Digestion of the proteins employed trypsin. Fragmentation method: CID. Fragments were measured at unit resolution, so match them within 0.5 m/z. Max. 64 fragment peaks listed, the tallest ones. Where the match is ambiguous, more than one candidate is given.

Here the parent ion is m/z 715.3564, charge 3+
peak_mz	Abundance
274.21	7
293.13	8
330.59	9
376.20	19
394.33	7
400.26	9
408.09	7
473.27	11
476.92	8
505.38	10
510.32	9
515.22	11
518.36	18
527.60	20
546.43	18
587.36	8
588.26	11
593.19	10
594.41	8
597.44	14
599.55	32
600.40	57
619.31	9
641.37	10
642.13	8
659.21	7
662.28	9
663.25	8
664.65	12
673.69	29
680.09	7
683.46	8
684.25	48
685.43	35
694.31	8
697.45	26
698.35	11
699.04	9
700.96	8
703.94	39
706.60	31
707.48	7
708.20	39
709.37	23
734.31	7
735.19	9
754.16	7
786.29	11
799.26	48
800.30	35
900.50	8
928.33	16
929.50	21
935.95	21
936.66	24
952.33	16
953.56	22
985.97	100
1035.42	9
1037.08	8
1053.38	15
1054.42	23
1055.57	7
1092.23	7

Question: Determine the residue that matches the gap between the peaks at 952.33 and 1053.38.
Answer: Delta = 101.05; match: threonine (T) (residue mass 101.05).

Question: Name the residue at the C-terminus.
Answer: R (arginine).

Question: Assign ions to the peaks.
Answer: 274.21: y2 +VR, 473.27: y4 +QA, 684.25: y6 +PN, 799.26: y7 +D, 400.26: y7²⁺, 928.33: y8 +E, 546.43: y9²⁺ +Y, 593.19: b3 +[TMT6plex]-TYV, 708.20: b4 +D, 952.33: b6 +PF, 1053.38: b7 +T, 673.69: b9²⁺ +YE, 900.50: b13²⁺, 935.95: b14²⁺ +A, 1035.42: b7-H2O, 709.37: b4 13C

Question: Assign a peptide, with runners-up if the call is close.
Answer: [TMT6plex]-TYVDPFTYEDPNQAVR
Certainty: 99%
Other contenders: -

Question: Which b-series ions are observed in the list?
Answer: b3, b4, b6, b7, b9, b13 and b14.